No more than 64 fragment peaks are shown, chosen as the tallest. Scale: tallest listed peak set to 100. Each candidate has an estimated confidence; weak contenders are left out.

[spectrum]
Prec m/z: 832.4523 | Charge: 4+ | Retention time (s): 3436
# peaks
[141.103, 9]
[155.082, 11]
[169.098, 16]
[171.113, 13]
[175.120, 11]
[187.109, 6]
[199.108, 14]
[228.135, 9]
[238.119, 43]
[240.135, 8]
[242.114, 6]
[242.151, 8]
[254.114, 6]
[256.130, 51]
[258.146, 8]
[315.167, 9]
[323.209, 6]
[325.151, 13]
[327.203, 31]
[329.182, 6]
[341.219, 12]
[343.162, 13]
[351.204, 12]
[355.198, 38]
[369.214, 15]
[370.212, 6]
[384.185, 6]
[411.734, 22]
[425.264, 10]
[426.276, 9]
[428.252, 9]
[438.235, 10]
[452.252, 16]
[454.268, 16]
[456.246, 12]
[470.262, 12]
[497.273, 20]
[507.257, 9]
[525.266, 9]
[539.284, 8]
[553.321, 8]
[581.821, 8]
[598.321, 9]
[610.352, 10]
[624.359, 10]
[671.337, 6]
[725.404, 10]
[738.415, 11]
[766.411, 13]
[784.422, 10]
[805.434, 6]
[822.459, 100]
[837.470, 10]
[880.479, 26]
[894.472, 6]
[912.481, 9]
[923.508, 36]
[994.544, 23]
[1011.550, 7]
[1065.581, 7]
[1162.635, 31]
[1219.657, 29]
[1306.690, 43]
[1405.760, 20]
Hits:
  SSPASLQLGAVSPGTLTPTGVVSGPAATPTAQHLR, probability 0.95
  SSPALSQLGAVSPGTLTPTGVVSGPAATPTAQHLR, probability 0.05
Mods: none
Theoretical neutral mass: 3325.7630 Da
Error: +5.1 ppm
Matched intensity: 85%
Bonds covered: 19 of 34
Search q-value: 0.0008
Source protein: Transcriptional coactivator YAP1 (YAP1, P46937)
Protein positions: 127-161
Organism: Homo sapiens
Precursor neutral mass: 3325.780 Da
Cleavage: one end was not made by the enzyme
Order taken from the database: S1-A4, S5-Q7, G9-A10, S12-T17, P18-V21, H33-L34
Ion assignments for the first candidate:
- 141.10: int PA-CO
- 155.08: int PG
- 169.10: int PA
- 171.11: int LG
- 175.12: y1
- 187.11: int VS
- 199.11: int TP
- 228.14: int GAV
- 238.12: int SPA-H2O
- 240.14: int PAA
- 242.11: int SPG
- 242.15: int LQ
- 254.11: b3-H2O
- 256.13: int SPA
- 258.15: int AVS
- 315.17: a4
- 325.15: b4-H2O
- 329.18: int SLQ
- 341.22: int LGAV
- 343.16: b4
- 355.20: int AVSP
- 369.21: int PASL
- 370.21: int QLGA
- 411.73: y7++
- 425.26: y3
- 438.24: int PAATP
- 454.27: int PTGVV
- 470.26: int PGTLT
- 497.27: int PASLQ
- 525.27: b6-H2O
- 539.28: int PAATPT
- 553.32: y4
- 581.82: y11++
- 624.36: y5
- 671.34: b7
- 725.40: y6
- 766.41: b8-H2O
- 784.42: b8
- 805.43: y7-NH3
- 822.46: y7
- 880.48: y18++
- 894.47: b10-H2O
- 912.48: b10
- 923.51: y8
- 994.54: y9
- 1011.55: b11
- 1065.58: y10
- 1162.64: y11
- 1219.66: y12
- 1306.69: y13
- 1405.76: y14

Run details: This one is from Homo sapiens. Experimental condition: strain: HEK293T; material: cells; genotype: Flag-YAP with HA-TAK1 overexpression; extract: anti-Flag immunoprecipitate (YAP). Cleavage enzyme: trypsin. Acquired on LTQ Orbitrap Elite with HCD.